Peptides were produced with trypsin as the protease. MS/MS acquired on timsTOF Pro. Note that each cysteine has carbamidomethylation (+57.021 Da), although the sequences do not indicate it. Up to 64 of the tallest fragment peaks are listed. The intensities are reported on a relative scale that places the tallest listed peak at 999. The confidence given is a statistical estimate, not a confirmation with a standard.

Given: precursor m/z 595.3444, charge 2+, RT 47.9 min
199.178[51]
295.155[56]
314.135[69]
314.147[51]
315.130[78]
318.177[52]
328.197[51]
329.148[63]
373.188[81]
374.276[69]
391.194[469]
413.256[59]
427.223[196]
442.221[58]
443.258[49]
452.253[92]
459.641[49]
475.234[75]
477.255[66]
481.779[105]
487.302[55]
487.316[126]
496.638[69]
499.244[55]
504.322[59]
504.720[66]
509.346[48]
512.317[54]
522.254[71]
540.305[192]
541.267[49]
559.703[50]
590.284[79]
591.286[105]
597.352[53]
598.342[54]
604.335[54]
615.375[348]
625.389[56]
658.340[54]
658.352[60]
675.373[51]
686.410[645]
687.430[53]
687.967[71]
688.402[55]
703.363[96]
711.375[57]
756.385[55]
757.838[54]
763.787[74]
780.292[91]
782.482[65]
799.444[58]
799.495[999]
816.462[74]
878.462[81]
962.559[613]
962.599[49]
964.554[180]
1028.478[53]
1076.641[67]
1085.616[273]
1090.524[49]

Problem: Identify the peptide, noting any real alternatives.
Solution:
* NLYLAQNLLK: 99%

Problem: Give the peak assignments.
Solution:
487.32	y4
615.38	y5
686.41	y6
799.50	y7
962.56	y8
481.78	y8^2+
391.19	b3
703.36	b6
598.34	y5-17
782.48	y7-17
373.19	b3-18
675.37	a6
427.22	int(LAQN)

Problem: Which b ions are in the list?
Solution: b3 and b6.

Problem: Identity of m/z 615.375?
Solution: The signal at m/z 615.375 is annotated y5: the last 5 residues (QNLLK), charge 1+.

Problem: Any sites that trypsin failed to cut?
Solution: It has none.

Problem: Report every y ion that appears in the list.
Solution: y4, y5, y6, y7 and y8.